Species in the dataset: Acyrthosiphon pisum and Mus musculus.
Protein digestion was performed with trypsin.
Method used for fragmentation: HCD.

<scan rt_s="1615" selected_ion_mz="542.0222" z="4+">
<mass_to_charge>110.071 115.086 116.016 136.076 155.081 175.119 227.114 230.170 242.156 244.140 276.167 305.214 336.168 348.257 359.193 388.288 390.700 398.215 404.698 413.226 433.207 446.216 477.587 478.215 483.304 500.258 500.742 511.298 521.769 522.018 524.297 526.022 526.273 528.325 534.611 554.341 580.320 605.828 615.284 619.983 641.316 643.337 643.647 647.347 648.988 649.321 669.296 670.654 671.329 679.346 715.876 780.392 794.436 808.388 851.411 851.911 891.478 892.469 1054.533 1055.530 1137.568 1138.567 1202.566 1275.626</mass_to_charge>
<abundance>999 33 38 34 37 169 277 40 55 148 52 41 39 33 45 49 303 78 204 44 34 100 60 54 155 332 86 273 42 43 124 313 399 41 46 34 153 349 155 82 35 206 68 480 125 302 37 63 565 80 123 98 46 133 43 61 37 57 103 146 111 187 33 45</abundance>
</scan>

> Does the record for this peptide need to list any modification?
The answer is yes: carbamidomethylation on C6, oxidation on M8 and a TMTpro tag on K10.

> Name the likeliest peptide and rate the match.
SRPGLC[Carbamidomethyl]HM[Oxidation]YK[TMTpro]DSHTR, 0.99

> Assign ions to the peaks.
immonium H at 110.07; immonium Y at 136.08; PG internal at 155.08; y1 at 175.12; b2-NH3 at 227.11; b2 at 244.14; y2 at 276.17; intact tag at 305.21; b6²⁺ at 336.17; b4 at 398.22; b7²⁺ at 404.70; y3 at 413.23; b8²⁺ at 478.22; a5 at 483.30; y4 at 500.26; b5 at 511.30; y6²⁺ at 524.30; precursor-CH4SO⁴⁺ at 526.02; precursor-CH4SO⁴⁺ M+1 at 526.27; y7²⁺ at 605.83; y5 at 615.28; y13³⁺ at 641.32; a6 at 643.34; y8-CH4SO²⁺ at 647.35; b6 at 671.33; y8²⁺ at 679.35; a7 at 780.39; b7 at 808.39

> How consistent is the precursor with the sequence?
Using the theoretical m/z of 542.0220, one obtains an error of +0.3 ppm.

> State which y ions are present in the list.
y1, y2, y3, y4, y5, y6, y7, y8 and y13.

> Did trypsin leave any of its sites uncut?
1, C-terminal to K10.

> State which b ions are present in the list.
b2, b4, b5, b6, b7 and b8.